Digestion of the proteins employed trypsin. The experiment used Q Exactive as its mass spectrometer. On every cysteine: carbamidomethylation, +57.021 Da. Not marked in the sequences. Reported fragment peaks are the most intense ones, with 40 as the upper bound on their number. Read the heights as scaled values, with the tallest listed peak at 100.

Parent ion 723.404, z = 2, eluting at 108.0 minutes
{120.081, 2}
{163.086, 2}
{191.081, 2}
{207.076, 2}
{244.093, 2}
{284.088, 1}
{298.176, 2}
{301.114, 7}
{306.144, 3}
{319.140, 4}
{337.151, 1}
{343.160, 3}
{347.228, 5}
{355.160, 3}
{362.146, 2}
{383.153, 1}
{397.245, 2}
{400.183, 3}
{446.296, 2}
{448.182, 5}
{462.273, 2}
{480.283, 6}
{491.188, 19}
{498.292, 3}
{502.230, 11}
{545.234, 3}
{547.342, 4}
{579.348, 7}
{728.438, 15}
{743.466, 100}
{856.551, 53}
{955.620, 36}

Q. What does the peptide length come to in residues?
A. Peptide length = 13 residues.

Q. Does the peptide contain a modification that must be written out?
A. Yes, report carbamylation on the N-terminus.

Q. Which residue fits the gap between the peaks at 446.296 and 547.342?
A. Measured gap 101.046 versus residue mass 101.048: a match to threonine (T).

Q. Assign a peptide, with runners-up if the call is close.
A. (+43.01)-FGNEVIPVTVTVK (high)

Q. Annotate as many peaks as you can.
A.
120.081 → immonium F
163.086 → a1
191.081 → b1
244.093 → NE internal
298.176 → PVT internal
301.114 → GNE internal
343.160 → NEV internal
347.228 → y3
362.146 → b3
397.245 → PVTV internal
400.183 → GNEV internal
446.296 → y4
491.188 → b4
498.292 → PVTVT internal
547.342 → y5
743.466 → y7
856.551 → y8
955.620 → y9

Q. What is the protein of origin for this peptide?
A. Acetyl-CoA acetyltransferase, mitochondrial (ACAT1, P24752), residues 231 to 243.

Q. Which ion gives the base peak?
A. m/z 743.466 represents y7, namely the last 7 residues (PVTVTVK), charge 1+.

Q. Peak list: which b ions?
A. b1, b3 and b4.

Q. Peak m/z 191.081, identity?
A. m/z: 191.081 | Ion: b1 | Description: the first residue (F), charge 1+